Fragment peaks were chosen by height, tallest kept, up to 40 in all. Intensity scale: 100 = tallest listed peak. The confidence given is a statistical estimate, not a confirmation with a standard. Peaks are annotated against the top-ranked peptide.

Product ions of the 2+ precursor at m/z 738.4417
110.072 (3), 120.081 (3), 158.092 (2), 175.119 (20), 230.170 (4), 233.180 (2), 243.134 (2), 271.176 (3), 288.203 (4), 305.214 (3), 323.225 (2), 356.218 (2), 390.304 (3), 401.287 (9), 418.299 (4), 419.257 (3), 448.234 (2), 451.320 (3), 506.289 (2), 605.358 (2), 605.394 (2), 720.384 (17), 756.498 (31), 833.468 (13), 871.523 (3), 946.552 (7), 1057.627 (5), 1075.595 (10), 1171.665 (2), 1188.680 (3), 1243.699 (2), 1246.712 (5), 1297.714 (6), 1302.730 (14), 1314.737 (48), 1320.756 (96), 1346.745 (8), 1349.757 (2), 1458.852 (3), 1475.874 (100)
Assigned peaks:
| m/z | ion |
|---|---|
| 175.119 | y1 +R |
| 288.203 | y2 +L |
| 401.287 | y3 +L |
| 756.498 | y6 +ILE |
| 871.523 | y7 +D |
| 1057.627 | y9 +SV |
| 419.257 | b1 +[+304.2071]-N |
| 506.289 | b2 +S |
| 605.358 | b3 +V |
| 720.384 | b4 +D |
| 833.468 | b5 +I |
| 946.552 | b6 +L |
| 1075.595 | b7 +E |
| 1188.680 | b8 +L |
| 158.092 | y1-NH3 |
| 271.176 | y2-NH3 |
| 1475.874 | p |
| 356.218 | internal-ILE |
| 305.214 | whole tag |
Candidate peptides:
1. [+304.2071]-NSVDILELLR (near certain, 99%)
Mods: a TMTpro tag on the N-terminus; Chemical formula: C59[13C]7H115N15[15N]2O20; Precursor error: +0.6 ppm; Backbone bonds with an ion: 9 of 9; Residues the ladder does not order: none

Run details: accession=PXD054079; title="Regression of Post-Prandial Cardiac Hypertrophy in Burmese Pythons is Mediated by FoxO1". The sample comes from Python bivittatus. The enzyme used for digestion was trypsin. Instrument of acquisition: Q Exactive HF-X. Fragment peaks have been charge-reduced to 1+ wherever their charge could be determined.